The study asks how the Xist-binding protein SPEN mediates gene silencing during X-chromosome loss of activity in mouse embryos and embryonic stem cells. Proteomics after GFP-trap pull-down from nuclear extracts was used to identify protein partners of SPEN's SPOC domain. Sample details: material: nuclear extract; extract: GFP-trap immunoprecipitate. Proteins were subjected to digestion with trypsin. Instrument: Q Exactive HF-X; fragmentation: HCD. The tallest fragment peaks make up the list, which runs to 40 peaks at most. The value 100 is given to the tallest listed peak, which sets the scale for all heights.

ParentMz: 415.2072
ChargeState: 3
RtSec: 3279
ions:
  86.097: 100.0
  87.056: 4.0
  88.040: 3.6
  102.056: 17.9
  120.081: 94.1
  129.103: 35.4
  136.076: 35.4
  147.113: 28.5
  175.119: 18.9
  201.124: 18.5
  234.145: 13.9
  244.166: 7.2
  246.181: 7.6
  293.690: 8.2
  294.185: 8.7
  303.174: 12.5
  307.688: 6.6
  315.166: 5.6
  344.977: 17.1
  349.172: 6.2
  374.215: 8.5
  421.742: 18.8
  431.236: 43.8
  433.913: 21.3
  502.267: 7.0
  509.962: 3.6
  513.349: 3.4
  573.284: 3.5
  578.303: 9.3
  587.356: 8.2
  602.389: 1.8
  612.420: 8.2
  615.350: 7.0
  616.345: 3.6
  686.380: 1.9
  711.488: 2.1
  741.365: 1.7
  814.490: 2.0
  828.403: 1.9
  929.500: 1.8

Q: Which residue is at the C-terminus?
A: Arginine (R)

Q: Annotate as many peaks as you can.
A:
* 175.119 = y1+
* 303.174 = y3+
* 374.215 = y4+
* 431.236 = y5+
* 578.303 = y6+
* 741.365 = y7+
* 828.403 = y8+
* 315.166 = b3+
* 87.056 = a1+
* 201.124 = int. SI
* 86.097 = imm. L/I
* 120.081 = imm. F
* 136.076 = imm. Y

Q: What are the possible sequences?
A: NSITSYFGAAGR
Match probability: 0.99

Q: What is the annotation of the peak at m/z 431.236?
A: Peak at m/z 431.236, assigned y5+: the last 5 residues (GAAGR), charge 1+.

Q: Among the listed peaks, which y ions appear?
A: y1, y3, y4, y5, y6, y7 and y8.

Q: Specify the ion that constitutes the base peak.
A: mz=86.097; ion=imm. L/I; description=the immonium ion of leucine or isoleucine

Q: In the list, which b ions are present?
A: b3.